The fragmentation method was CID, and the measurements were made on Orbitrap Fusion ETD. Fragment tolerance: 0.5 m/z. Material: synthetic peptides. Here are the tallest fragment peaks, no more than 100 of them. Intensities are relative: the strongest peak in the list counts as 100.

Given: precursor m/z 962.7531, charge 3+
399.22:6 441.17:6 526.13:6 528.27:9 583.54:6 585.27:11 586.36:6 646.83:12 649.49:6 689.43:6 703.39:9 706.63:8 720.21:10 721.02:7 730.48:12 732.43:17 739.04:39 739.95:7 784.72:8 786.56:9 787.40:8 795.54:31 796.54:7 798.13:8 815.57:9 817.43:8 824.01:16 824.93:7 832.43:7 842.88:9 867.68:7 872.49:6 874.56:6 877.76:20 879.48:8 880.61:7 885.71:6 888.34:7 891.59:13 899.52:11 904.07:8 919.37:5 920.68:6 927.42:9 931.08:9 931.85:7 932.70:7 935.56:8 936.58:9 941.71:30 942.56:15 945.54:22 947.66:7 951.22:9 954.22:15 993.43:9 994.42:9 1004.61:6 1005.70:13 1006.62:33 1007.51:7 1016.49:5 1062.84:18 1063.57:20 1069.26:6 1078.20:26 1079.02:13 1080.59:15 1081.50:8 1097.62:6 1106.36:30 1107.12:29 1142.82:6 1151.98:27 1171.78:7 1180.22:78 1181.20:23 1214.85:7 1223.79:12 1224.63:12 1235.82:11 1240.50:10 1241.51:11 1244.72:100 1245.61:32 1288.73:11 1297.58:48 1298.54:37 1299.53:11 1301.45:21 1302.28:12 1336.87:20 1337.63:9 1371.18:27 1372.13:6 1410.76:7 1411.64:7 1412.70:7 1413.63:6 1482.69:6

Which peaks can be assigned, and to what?
y3 (441.17); y4 (528.27); y5 (585.27); b11++ (646.83); y11++ (649.49); b12++ (703.39); y6 (732.43); b13++ (739.04); b14-H2O++ (786.56); b14++ (795.54); y14++ (798.13); b15++ (824.01); y7 (879.48); b8 (888.34); b16++ (904.07); b17++ (947.66); y8 (993.43); b18++ (1004.61); b9 (1016.49); y9-NH3 (1063.57); b19++ (1078.20); y9 (1080.59); y9 isotope (1081.50); b21++ (1180.22); b22++ (1223.79); y10 (1240.50); y11 (1297.58); y11 isotope (1298.54); y12 (1410.76); y12 isotope (1411.64)

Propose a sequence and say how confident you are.
HGYDVDSNQEM(ox)IALGC(cam)SNFFGSFFK
Est. probability: 99%

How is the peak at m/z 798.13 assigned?
Peak at m/z 798.13, assigned y14++: the last 14 residues (IALGCSNFFGSFFK), charge 2+.